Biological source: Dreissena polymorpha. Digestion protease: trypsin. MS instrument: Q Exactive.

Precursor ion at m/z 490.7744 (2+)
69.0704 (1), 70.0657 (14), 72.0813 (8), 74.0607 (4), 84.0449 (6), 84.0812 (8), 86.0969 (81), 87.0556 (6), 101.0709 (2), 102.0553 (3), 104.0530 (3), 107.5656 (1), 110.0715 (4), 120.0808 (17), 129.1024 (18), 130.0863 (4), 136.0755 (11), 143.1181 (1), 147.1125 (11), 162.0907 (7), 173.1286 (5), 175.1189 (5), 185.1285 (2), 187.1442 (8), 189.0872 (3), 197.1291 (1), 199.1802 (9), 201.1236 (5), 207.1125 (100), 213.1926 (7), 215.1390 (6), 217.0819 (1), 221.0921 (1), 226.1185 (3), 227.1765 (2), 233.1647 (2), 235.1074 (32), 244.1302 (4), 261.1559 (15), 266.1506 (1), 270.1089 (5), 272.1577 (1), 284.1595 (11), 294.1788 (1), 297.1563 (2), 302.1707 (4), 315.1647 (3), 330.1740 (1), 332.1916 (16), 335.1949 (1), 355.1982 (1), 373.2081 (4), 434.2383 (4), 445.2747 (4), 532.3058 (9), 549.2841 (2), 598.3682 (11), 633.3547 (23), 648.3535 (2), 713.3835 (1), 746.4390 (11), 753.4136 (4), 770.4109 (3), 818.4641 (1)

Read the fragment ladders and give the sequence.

The precursor has m/z 490.7744 and charge 2+, which gives a neutral mass of 979.534 Da.

y series | from C-terminus | start H2O + H+ (19.018):
y1 147.1125: +128.0947 = K
y2 261.1559: +114.0434 = N
y3 332.1916: +71.0357 = A
y4 445.2747: +113.0831 = L/I
y5 532.3058: +87.0311 = S
y6 633.3547: +101.0489 = T
y7 746.4390: +113.0843 = L/I
Remainder from the last y ion to MH+: 234.10 = a gap that may be A + Y, or F + S, or H + P (this step gives no order)

What the steps support is [234.10]LTSLANK; they leave the rest open. Mass does not tell L from I, so L stands for either.

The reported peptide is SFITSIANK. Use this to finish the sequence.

234.10 = SF (calculated 234.100)
Its calculated mass is 979.534 Da, and the precursor gives 979.534.

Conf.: 99%
Ions assigned: 74.0607 T immonium; 84.0812 K-17 immonium; 86.0969 L/I immonium; 87.0556 N immonium; 120.0808 F immonium; 129.1024 y1-18; 130.0863 y1-17; 147.1125 y1; 173.1286 SI-28 internal; 185.1285 IA internal; 187.1442 IT-28 internal; 189.0872 TS internal; 197.1291 IT-18 internal; 201.1236 SI internal; 207.1125 a2; 215.1390 IT internal; 235.1074 b2; 244.1302 y2-17; 261.1559 y2; 272.1577 SIA internal; 284.1595 ITS-18 internal; 302.1707 ITS internal; 315.1647 y3-17; 332.1916 y3; 373.2081 TSIA internal; 445.2747 y4; 532.3058 y5; 633.3547 y6; 746.4390 y7